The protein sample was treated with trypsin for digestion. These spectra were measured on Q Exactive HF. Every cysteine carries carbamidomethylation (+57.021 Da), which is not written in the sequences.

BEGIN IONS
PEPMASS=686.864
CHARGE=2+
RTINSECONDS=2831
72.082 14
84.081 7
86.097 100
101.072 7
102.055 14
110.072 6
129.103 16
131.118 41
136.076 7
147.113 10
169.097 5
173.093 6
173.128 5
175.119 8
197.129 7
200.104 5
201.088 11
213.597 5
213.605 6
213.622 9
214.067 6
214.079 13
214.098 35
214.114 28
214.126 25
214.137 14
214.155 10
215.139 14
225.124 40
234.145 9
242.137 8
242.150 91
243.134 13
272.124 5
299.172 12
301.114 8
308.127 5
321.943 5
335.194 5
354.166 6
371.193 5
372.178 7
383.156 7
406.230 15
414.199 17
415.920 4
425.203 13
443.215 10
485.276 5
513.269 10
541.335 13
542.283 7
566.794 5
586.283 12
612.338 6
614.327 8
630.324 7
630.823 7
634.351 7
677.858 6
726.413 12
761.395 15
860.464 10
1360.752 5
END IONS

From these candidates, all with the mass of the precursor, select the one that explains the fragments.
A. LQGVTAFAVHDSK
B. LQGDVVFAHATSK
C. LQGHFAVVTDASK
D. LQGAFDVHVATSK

Answer: B
Per candidate, the matched b and y ions number 5 for A, 13 for B, 5 for C and 7 for D.

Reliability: firm, 99%
Labelled peaks: 147.113: y1 +K, 234.145: y2 +S, 335.194: y3 +T, 406.230: y4 +A, 614.327: y6 +AH, 761.395: y7 +F, 860.464: y8 +V, 630.324: y12^2, 242.150: b2 +LQ, 299.172: b3 +G, 414.199: b4 +D, 513.269: b5 +V, 612.338: b6 +V, 129.103: y1-18, 225.124: b2-17, 214.155: a2, 485.276: a5, 677.858: parent-18^2, 173.093: int(AT), 272.124: int(GDV), 301.114: int(QGD), 371.193: int(GDVV), 72.082: Imm-V, 84.081: Imm-K-17, 86.097: Imm-L/I, 101.072: Imm-Q, 110.072: Imm-H, 630.823: y12^2 M+1